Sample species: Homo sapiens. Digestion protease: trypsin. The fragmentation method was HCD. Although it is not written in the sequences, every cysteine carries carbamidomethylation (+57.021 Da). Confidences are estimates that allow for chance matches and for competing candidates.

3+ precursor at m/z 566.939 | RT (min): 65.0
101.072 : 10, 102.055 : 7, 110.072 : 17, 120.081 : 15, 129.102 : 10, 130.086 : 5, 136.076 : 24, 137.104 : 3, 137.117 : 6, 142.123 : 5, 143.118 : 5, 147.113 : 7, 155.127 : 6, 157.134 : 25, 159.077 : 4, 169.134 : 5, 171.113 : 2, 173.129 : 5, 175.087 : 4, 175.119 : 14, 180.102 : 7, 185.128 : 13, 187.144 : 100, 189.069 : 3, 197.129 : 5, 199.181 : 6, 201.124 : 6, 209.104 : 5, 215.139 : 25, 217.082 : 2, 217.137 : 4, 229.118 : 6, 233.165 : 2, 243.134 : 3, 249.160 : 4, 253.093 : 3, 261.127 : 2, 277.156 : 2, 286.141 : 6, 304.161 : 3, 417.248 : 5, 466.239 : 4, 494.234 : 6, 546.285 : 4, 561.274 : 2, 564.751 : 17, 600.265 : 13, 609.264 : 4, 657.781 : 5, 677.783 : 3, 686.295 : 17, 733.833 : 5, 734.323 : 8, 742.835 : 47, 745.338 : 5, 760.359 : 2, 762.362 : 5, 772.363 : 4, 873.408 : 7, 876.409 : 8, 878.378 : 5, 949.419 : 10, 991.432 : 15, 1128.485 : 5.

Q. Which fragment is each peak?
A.
| m/z | ion |
|---|---|
| 175.12 | y1 +R |
| 304.16 | y2 +E |
| 417.25 | y3 +L |
| 546.29 | y4 +E |
| 762.36 | y6 +SE |
| 876.41 | y7 +N |
| 991.43 | y8 +D |
| 1128.49 | y9 +H |
| 564.75 | y9++ |
| 600.27 | y10++ +A |
| 657.78 | y11++ +N[+0.9840] |
| 686.30 | y12++ +G |
| 742.84 | y13++ +L |
| 215.14 | b2 +TI |
| 745.34 | y6-NH3 |
| 677.78 | y12-NH3++ |
| 733.83 | y13-H2O++ |
| 734.32 | y13-NH3++ |
| 197.13 | b2-H2O |
| 187.14 | a2 |
| 143.12 | internal LG-CO |
| 171.11 | internal LG |
| 209.10 | internal AH |
| 217.08 | internal SE |
| 243.13 | internal EL |
| 253.09 | internal HD |
| 286.14 | internal LGN[+0.9840] |
| 102.06 | imm. E |
| 110.07 | imm. H |

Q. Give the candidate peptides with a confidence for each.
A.
  TILGN[+0.9840]AHDNSEELER: confident

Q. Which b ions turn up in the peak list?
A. b2.

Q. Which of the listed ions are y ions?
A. y1, y2, y3, y4, y6, y7, y8, y9, y10, y11, y12 and y13.

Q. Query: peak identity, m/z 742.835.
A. You are looking at y13++ at m/z 742.835, which corresponds to the last 13 residues (LGNAHDNSEELER), charge 2+.

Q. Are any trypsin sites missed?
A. None were missed.